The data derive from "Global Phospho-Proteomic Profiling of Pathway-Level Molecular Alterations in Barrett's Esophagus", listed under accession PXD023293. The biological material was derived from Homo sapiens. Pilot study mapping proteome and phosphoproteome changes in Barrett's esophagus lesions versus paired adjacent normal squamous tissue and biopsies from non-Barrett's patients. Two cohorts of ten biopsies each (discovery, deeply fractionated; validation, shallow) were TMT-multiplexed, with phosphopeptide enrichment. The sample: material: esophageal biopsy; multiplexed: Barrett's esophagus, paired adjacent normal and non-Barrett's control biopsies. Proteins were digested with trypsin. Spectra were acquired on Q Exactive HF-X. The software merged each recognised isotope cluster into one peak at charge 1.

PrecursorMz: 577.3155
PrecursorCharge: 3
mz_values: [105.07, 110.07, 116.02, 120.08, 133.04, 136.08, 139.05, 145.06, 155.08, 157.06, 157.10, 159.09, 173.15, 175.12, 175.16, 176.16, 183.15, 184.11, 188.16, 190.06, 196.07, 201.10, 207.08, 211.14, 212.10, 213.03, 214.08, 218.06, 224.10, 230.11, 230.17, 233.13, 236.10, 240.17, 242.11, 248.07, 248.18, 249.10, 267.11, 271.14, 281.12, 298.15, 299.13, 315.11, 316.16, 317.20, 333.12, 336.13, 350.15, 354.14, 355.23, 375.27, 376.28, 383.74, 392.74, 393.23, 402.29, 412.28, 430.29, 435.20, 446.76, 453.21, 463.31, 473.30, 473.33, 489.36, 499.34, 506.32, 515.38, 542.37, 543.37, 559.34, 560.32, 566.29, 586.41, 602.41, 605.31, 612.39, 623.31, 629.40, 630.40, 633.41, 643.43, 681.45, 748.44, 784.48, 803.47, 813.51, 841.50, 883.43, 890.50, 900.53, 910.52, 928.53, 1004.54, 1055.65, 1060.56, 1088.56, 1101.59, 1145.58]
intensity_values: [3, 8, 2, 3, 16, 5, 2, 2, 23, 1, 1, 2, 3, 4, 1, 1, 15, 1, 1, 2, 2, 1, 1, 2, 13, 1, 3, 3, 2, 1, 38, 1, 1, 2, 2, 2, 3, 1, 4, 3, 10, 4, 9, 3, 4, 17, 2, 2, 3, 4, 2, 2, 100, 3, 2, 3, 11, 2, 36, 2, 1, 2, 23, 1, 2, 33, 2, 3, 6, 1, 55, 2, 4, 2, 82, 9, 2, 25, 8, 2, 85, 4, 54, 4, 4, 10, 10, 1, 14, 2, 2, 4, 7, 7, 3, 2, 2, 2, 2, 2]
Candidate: EHSVLGPYVDGLSK(tmt) (0.99)
PTMs: a TMT 6/10/11-plex tag on K14
Error: -0.2 ppm
Matched intensity: 24%
Bonds covered: 10 of 13
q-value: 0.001
Protein: Kinesin-like protein KIF13B (KIF13B, Q9NQT8)
Taxon: Homo sapiens
Precursor neutral mass: 1728.925 Da
Ion assignments: 376.28 -> y1, 463.31 -> y2, 633.41 -> y4, 748.44 -> y5, 267.11 -> b2, 354.14 -> b3, 453.21 -> b4, 566.29 -> b5, 623.31 -> b6, 883.43 -> b8, 249.10 -> b2-H2O, 336.13 -> b3-H2O, 435.20 -> b4-H2O, 605.31 -> b6-H2O, 110.07 -> imm. H, 136.08 -> imm. Y, 230.17 -> whole tag